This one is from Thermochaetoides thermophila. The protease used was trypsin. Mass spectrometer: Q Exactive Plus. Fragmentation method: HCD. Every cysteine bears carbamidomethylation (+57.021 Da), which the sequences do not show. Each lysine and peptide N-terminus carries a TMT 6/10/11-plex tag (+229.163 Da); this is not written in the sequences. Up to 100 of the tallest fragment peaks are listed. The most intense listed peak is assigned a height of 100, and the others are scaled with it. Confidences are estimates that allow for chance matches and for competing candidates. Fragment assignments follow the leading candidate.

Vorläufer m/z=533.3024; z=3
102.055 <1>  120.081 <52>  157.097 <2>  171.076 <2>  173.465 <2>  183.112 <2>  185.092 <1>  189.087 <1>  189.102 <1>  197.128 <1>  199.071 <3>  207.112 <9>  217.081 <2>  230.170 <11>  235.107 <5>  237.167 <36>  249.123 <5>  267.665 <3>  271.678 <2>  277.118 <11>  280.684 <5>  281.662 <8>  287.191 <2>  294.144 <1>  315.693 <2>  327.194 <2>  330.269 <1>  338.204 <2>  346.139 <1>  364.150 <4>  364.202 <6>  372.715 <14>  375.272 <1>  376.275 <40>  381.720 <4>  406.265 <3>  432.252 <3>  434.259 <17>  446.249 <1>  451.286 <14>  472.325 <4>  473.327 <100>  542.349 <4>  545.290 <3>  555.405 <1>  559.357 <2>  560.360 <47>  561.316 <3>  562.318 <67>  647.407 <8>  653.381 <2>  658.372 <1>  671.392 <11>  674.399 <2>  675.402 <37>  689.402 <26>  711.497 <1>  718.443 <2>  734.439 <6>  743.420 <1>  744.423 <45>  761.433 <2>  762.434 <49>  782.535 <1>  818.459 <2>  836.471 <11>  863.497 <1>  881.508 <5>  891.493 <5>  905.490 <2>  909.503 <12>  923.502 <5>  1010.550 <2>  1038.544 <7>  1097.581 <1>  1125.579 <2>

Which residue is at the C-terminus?
K, that is, lysine.

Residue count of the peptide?
10 residues.

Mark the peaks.
376.275 → y1 +K
473.327 → y2 +P
237.167 → y2++
560.360 → y3 +S
280.684 → y3++
689.402 → y4 +E
836.471 → y5 +F
923.502 → y6 +S
287.191 → b1 +G
434.259 → b2 +F
562.318 → b3 +Q
675.402 → b4 +L
762.434 → b5 +S
909.503 → b6 +F
1038.544 → b7 +E
1125.579 → b8 +S
542.349 → y3-H2O
271.678 → y3-H2O++
671.392 → y4-H2O
818.459 → y5-H2O
905.490 → y6-H2O
545.290 → b3-NH3
658.372 → b4-NH3
744.423 → b5-H2O
891.493 → b6-H2O
406.265 → a2
647.407 → a4
734.439 → a5
881.508 → a6
1010.550 → a7
1097.581 → a8
157.097 → SP-CO internal
185.092 → SP internal
189.087 → ES-CO internal
199.071 → ES-H2O internal
207.112 → SF-CO internal
217.081 → ES internal
235.107 → SF internal
249.123 → FE-CO internal
277.118 → FE internal
346.139 → SFE-H2O internal
364.150 → SFE internal
102.055 → E immonium
120.081 → F immonium
230.170 → cleaved tag

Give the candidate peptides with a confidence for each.
GFQLSFESPK [secure, 99%]

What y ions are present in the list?
y1, y2, y3, y4, y5 and y6.

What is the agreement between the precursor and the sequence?
We calculate m/z 533.3045, so the error is -4.0 ppm.